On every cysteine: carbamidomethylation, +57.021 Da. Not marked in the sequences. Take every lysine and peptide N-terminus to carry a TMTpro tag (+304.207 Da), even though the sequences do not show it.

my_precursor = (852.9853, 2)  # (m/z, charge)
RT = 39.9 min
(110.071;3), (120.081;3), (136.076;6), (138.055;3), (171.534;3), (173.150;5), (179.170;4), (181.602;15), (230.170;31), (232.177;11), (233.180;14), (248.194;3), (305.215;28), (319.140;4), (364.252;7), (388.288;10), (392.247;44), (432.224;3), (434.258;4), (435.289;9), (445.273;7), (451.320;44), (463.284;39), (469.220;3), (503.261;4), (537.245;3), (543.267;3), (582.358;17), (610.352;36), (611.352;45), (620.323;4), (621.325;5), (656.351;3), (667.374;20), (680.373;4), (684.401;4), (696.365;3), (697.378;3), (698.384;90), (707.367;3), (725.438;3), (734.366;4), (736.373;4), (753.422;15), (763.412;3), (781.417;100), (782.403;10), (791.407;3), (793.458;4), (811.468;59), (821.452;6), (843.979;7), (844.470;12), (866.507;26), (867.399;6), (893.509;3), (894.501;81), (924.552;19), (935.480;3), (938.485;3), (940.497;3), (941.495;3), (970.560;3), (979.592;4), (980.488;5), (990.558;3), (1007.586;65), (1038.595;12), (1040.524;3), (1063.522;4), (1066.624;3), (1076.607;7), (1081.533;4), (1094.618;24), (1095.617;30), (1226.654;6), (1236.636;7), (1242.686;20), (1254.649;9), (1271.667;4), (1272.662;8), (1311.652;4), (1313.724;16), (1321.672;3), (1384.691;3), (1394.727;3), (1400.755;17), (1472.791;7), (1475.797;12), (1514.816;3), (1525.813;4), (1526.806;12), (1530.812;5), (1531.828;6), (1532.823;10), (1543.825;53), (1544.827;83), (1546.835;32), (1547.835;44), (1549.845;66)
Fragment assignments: 781.42 is b5+, 698.38 is y3+, 894.50 is b6+, 1007.59 is b7+, 811.47 is y4+, 611.35 is y2+, 392.25 is b1+, 451.32 is y1+, 463.28 is b2+, 610.35 is b3+, 1095.62 is y7+, 305.22 is intact tag, 866.51 is a6+, 1094.62 is b8+, 1242.69 is y8+, 667.37 is b4+, 924.55 is y5+, 582.36 is a3+, 1313.72 is y9+, 753.42 is a5+, 1038.60 is y6+, 844.47 is precursor-NH3++, 1254.65 is b9+, 435.29 is a2+, 445.27 is b2-H2O+, 843.98 is precursor-H2O++, 1076.61 is b8-H2O+, 364.25 is a1+, 1236.64 is b9-H2O+, 1226.65 is a9+, 793.46 is y4-H2O+, 319.14 is internal FGN, 979.59 is a7+, 680.37 is y3-H2O+, 1066.62 is a8+, 120.08 is imm F, 432.22 is internal FGNI, 763.41 is b5-H2O+, 990.56 is b7-NH3+
Ranking: {"SAFGNILSCK": 0.99}
Modified residues: only the fixed ones
Molecular formula: C63[13C]14H127N15[15N]4O21S
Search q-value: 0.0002
Precursor neutral mass: 1703.956 Da
Termini: one end was not made by the enzyme
Residues the ladder does not order: none

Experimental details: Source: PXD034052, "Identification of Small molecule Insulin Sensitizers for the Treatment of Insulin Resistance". Sample: Mus musculus. Conditions of this sample: multiplex: pooled TMTpro-16plex channels of mixed experimental conditions. The peptides come from proteins digested with trypsin. Instrument: Orbitrap Eclipse, HCD.